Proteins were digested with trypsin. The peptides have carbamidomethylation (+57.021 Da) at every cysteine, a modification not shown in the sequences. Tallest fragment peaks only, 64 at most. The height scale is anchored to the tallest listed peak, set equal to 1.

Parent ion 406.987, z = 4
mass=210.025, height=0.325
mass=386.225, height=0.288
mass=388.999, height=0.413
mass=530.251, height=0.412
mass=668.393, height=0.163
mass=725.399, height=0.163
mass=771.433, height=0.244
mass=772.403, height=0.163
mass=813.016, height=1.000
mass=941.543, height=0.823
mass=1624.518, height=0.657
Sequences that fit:
* IKEEALGLIKPEER	weak
Fragment annotation: 530.251 [y4] | 771.433 [y6] | 386.225 [y6++] | 941.543 [y8]